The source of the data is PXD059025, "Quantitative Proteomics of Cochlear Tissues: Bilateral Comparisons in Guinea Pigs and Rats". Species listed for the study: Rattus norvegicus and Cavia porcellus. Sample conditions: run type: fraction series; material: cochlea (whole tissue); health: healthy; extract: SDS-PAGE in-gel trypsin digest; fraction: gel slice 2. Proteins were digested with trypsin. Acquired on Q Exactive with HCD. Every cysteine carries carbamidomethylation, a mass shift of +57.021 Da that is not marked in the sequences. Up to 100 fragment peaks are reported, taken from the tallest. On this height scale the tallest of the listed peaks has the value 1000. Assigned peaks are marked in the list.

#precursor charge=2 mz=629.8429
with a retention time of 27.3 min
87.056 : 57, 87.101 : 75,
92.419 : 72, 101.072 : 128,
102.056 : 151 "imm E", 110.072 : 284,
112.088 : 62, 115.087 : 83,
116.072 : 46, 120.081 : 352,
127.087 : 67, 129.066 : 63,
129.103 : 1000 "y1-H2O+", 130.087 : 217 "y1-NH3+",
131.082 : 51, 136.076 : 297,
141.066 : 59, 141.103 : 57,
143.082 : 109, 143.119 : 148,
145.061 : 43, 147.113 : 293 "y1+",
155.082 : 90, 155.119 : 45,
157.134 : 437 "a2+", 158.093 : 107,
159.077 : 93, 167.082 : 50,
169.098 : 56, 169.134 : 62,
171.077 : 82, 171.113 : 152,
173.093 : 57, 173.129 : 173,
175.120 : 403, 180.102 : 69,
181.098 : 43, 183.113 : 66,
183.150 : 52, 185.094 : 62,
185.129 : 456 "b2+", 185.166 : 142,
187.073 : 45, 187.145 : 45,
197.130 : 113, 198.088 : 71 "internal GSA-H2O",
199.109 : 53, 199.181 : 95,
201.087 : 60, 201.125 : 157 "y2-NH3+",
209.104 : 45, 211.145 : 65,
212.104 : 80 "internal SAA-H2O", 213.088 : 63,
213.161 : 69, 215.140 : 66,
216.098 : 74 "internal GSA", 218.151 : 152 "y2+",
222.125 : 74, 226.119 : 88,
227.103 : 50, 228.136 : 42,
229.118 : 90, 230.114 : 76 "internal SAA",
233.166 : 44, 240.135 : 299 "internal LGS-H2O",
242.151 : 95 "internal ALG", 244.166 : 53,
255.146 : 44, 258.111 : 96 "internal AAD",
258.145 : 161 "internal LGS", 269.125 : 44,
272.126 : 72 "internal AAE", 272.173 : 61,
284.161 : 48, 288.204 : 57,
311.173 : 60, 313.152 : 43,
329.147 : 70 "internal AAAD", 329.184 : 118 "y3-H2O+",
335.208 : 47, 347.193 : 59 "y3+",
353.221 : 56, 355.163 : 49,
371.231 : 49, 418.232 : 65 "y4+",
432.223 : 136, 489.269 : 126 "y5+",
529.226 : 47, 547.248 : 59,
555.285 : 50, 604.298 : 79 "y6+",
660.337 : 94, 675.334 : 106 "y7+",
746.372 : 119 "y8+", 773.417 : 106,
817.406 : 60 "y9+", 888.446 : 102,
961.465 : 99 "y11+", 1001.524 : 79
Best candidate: LALGSAAADAAEAK
Match confidence: firm
PTMs: none
Elemental formula: C53H91N15O20
Precursor error: +11.7 ppm
Explained intensity: 43%
Cleavages seen: 11 of 13
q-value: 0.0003
Order not shown by the fragments: L1-A2, G4-S5